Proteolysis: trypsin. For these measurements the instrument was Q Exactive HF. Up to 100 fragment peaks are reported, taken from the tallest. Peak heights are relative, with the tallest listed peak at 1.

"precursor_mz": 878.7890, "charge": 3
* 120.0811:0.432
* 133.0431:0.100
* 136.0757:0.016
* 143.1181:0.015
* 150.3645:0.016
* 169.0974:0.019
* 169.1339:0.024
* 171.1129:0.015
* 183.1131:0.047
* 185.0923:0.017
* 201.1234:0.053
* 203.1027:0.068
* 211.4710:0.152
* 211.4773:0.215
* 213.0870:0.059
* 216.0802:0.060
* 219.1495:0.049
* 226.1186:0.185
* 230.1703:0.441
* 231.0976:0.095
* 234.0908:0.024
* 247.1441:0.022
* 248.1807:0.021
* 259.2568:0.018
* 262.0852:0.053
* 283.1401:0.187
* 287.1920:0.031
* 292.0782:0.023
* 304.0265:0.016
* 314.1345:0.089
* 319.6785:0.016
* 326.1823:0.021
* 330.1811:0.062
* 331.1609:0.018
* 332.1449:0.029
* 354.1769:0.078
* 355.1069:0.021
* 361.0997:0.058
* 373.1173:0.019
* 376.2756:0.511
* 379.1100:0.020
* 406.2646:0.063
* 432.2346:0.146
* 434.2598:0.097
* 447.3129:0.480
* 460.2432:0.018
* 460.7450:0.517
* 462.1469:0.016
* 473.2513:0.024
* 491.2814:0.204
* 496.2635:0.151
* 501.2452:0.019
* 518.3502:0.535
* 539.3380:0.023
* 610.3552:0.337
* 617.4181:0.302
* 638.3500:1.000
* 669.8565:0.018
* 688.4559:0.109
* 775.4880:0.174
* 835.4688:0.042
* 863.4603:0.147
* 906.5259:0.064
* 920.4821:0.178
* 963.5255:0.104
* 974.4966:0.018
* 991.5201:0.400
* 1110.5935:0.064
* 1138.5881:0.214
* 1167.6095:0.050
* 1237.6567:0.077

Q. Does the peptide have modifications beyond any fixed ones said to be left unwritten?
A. Yes, the peptide bears a TMT 6/10/11-plex tag on the N-terminus, carbamidomethylation on C14 and a TMT 6/10/11-plex tag on K21.

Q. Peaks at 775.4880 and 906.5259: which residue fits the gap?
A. A difference of 131.0379 is observed; it matches methionine (M), residue mass 131.0405.

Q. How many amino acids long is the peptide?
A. A total of 21 residues.

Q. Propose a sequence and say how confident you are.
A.
- [+229.1629]-GFGFPQGAFVTETC[+57.0215]MSAVAAK[+229.1629], 99%

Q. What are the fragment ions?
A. 120.0811 (imm(F)), 133.0431 (imm(C(cam))), 143.1181 (int. AV-28), 171.1129 (int. AV), 183.1131 (int. VT-18), 201.1234 (int. VT), 203.1027 (int. TE-28), 213.0870 (int. TE-18), 219.1495 (int. FV-28), 226.1186 (int. PQ), 230.1703 (tag ion), 231.0976 (int. TE), 234.0908 (int. TC[+57.0215]-28), 247.1441 (int. FV), 262.0852 (int. TC[+57.0215]), 283.1401 (int. PQG), 287.1920 (b1), 292.0782 (int. C[+57.0215]M), 314.1345 (int. TET-18), 332.1449 (int. TET), 354.1769 (int. PQGA), 361.0997 (int. C[+57.0215]MS-18), 376.2756 (y1), 379.1100 (int. C[+57.0215]MS), 406.2646 (a2), 434.2598 (b2), 447.3129 (y2), 491.2814 (b3), 501.2452 (int. PQGAF), 518.3502 (y3), 610.3552 (a4), 617.4181 (y4), 638.3500 (b4), 688.4559 (y5), 775.4880 (y6), 835.4688 (a6), 863.4603 (b6), 906.5259 (y7), 920.4821 (b7), 963.5255 (a8), 974.4966 (b8-17), 991.5201 (b8), 1110.5935 (a9), 1138.5881 (b9), 1167.6095 (y9), 1237.6567 (b10)

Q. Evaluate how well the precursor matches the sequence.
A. Error in ppm: +2.4 (calculated m/z 878.7869).

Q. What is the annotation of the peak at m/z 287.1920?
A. That peak, m/z 287.1920, is b1: the first residue (G), charge 1+.